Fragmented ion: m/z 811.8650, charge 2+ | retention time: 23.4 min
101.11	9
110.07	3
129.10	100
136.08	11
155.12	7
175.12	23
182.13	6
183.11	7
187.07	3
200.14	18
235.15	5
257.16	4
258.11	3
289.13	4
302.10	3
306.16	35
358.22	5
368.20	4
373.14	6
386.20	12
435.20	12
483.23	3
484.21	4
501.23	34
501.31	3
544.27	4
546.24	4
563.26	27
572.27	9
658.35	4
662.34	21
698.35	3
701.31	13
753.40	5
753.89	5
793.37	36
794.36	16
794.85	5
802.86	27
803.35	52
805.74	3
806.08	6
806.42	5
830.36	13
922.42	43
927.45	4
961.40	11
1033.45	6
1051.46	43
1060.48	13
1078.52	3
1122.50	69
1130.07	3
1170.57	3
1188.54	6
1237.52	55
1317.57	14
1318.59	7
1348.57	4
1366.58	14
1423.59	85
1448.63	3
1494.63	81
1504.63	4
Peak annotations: {"175.12": "y1", "306.16": "y2", "435.20": "y3", "563.26": "y4", "662.34": "y5", "793.37": "y6", "922.42": "y7", "1051.46": "y8", "1122.50": "y9", "1237.52": "y10", "1366.58": "y11", "1423.59": "y12", "1494.63": "y13", "200.14": "b2", "257.16": "b3", "386.20": "b4", "501.23": "b5", "572.27": "b6", "701.31": "b7", "830.36": "b8", "961.40": "b9", "1188.54": "b11", "1317.57": "b12", "289.13": "y2-NH3", "546.24": "y4-NH3", "1033.45": "y8-H2O", "1348.57": "y11-H2O", "182.13": "b2-H2O", "183.11": "b2-NH3", "368.20": "b4-H2O", "483.23": "b5-H2O", "484.21": "b5-NH3", "101.11": "a1", "544.27": "a6", "802.86": "prec-H2O 2+", "803.35": "prec-NH3 2+", "187.07": "internal GE", "258.11": "internal QE", "302.10": "internal GED", "373.14": "internal AGED"}
Proposed peptide: KAGEDAEEMVQEMR (99%)
PTMs: none; Calculated monoisotopic mass: 1621.7076 Da; From protein: Serine--tRNA ligase (serS, A0A1M6LFE2); Residues whose order the peaks leave open: none

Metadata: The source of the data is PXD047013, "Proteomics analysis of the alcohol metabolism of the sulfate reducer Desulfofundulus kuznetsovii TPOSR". The sample material stems from Desulfofundulus sp. TPOSR. Conditions of this sample: strain: TPOSR (DSM 110707); genome: GCF_011393055.1; material: cells; treatment: lactate (20 mM) as electron donor; time: mid-exponential phase. The proteins were cleaved with trypsin. Acquired on Orbitrap Exploris 480 with HCD.